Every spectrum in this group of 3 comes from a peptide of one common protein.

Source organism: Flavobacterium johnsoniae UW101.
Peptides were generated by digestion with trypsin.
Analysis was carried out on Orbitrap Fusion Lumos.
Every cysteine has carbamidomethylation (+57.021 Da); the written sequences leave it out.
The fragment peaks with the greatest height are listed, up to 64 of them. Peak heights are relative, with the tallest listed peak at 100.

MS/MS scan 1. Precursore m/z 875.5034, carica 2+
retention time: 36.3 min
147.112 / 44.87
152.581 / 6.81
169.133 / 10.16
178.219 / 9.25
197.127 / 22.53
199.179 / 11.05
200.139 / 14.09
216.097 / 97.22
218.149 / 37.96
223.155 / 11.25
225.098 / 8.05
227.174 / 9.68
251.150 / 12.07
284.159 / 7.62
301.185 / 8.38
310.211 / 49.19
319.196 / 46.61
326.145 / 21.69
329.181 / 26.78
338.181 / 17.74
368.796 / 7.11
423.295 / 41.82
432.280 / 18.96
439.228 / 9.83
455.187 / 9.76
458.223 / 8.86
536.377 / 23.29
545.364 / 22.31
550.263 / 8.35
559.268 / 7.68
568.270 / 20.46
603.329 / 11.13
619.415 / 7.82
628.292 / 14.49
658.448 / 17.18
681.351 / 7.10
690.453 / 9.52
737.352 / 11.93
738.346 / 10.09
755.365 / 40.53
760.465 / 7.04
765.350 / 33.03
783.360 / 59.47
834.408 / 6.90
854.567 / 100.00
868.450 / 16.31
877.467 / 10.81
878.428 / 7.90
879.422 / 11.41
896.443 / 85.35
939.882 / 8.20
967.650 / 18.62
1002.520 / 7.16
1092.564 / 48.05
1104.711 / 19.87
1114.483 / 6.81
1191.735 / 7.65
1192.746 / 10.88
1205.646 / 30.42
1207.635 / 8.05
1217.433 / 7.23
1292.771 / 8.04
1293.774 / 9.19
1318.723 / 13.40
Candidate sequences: {"TNLETSHIPVILLTAK": "confident, 99%"}
Marked peaks:
147.112 / 44.87 [y1]
152.581 / 6.81 [n/a]
169.133 / 10.16 [PV-CO internal]
178.219 / 9.25 [n/a]
197.127 / 22.53 [PV internal]
199.179 / 11.05 [IL-CO internal]
200.139 / 14.09 [y2-H2O]
216.097 / 97.22 [b2]
218.149 / 37.96 [y2]
223.155 / 11.25 [HI-CO internal]
225.098 / 8.05 [SH internal]
227.174 / 9.68 [IL internal]
251.150 / 12.07 [HI internal]
284.159 / 7.62 [n/a]
301.185 / 8.38 [a3]
310.211 / 49.19 [IPV internal]
319.196 / 46.61 [y3]
326.145 / 21.69 [TSH internal]
329.181 / 26.78 [b3]
338.181 / 17.74 [SHI internal]
368.796 / 7.11 [n/a]
423.295 / 41.82 [IPVI internal]
432.280 / 18.96 [y4]
439.228 / 9.83 [TSHI internal]
455.187 / 9.76 [ETSH internal]
458.223 / 8.86 [b4]
536.377 / 23.29 [PVILL internal]
545.364 / 22.31 [y5]
550.263 / 8.35 [n/a]
559.268 / 7.68 [b5]
568.270 / 20.46 [n/a]
603.329 / 11.13 [b11++]
619.415 / 7.82 [n/a]
628.292 / 14.49 [b6-H2O]
658.448 / 17.18 [y6]
681.351 / 7.10 [n/a]
690.453 / 9.52 [n/a]
737.352 / 11.93 [n/a]
738.346 / 10.09 [n/a]
755.365 / 40.53 [a7]
760.465 / 7.04 [n/a]
765.350 / 33.03 [b7-H2O]
783.360 / 59.47 [b7]
834.408 / 6.90 [n/a]
854.567 / 100.00 [y8]
868.450 / 16.31 [a8]
877.467 / 10.81 [n/a]
878.428 / 7.90 [b8-H2O]
879.422 / 11.41 [b8-NH3]
896.443 / 85.35 [b8]
939.882 / 8.20 [n/a]
967.650 / 18.62 [y9]
1002.520 / 7.16 [n/a]
1092.564 / 48.05 [b10]
1104.711 / 19.87 [y10]
1114.483 / 6.81 [n/a]
1191.735 / 7.65 [y11]
1192.746 / 10.88 [y11 isotope]
1205.646 / 30.42 [b11]
1207.635 / 8.05 [n/a]
1217.433 / 7.23 [n/a]
1292.771 / 8.04 [n/a]
1293.774 / 9.19 [n/a]
1318.723 / 13.40 [b12]

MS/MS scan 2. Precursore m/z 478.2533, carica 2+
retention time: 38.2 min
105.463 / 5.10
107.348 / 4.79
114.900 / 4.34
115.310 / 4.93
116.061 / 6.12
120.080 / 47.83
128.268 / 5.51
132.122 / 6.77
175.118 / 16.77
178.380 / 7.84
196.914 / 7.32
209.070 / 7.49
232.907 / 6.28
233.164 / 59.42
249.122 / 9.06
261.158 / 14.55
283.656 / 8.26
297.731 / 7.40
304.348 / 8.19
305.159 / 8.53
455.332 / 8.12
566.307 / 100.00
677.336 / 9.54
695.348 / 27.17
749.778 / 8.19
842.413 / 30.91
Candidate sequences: {"IFEPFFR": "confident, 99%"}
Marked peaks:
105.463 / 5.10 [n/a]
107.348 / 4.79 [n/a]
114.900 / 4.34 [n/a]
115.310 / 4.93 [n/a]
116.061 / 6.12 [n/a]
120.080 / 47.83 [imm. F]
128.268 / 5.51 [n/a]
132.122 / 6.77 [n/a]
175.118 / 16.77 [y1]
178.380 / 7.84 [n/a]
196.914 / 7.32 [n/a]
209.070 / 7.49 [n/a]
232.907 / 6.28 [n/a]
233.164 / 59.42 [a2]
249.122 / 9.06 [n/a]
261.158 / 14.55 [b2]
283.656 / 8.26 [y4++]
297.731 / 7.40 [n/a]
304.348 / 8.19 [n/a]
305.159 / 8.53 [y2-NH3]
455.332 / 8.12 [n/a]
566.307 / 100.00 [y4]
677.336 / 9.54 [y5-H2O]
695.348 / 27.17 [y5]
749.778 / 8.19 [n/a]
842.413 / 30.91 [y6]

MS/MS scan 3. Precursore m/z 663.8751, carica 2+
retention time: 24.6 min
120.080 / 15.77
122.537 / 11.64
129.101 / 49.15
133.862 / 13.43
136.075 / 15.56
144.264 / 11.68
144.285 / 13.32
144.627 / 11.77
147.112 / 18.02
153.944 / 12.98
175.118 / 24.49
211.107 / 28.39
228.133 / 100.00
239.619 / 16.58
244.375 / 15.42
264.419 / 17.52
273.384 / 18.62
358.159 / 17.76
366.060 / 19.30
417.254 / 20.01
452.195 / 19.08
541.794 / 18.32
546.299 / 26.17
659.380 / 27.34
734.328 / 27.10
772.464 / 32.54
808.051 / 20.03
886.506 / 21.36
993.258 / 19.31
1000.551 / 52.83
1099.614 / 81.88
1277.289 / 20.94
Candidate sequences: {"VQVNNLIENRK": "confident, 99%"}
Marked peaks:
120.080 / 15.77 [n/a]
122.537 / 11.64 [n/a]
129.101 / 49.15 [y1-H2O]
133.862 / 13.43 [n/a]
136.075 / 15.56 [n/a]
144.264 / 11.68 [n/a]
144.285 / 13.32 [n/a]
144.627 / 11.77 [n/a]
147.112 / 18.02 [y1]
153.944 / 12.98 [n/a]
175.118 / 24.49 [n/a]
211.107 / 28.39 [b2-NH3]
228.133 / 100.00 [b2]
239.619 / 16.58 [n/a]
244.375 / 15.42 [n/a]
264.419 / 17.52 [n/a]
273.384 / 18.62 [n/a]
358.159 / 17.76 [n/a]
366.060 / 19.30 [n/a]
417.254 / 20.01 [y3]
452.195 / 19.08 [n/a]
541.794 / 18.32 [y9-NH3++]
546.299 / 26.17 [y4]
659.380 / 27.34 [y5]
734.328 / 27.10 [n/a]
772.464 / 32.54 [y6]
808.051 / 20.03 [n/a]
886.506 / 21.36 [y7]
993.258 / 19.31 [n/a]
1000.551 / 52.83 [y8]
1099.614 / 81.88 [y9]
1277.289 / 20.94 [n/a]

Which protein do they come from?
histidine kinase (Fjoh_2019, A5FIC2).

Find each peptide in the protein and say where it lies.
IFEPFFR (983-989), TNLETSHIPVILLTAK (1133-1148), VQVNNLIENRK (1177-1187).

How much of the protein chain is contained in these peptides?
Coverage by residue: 34 of 1316 (3%).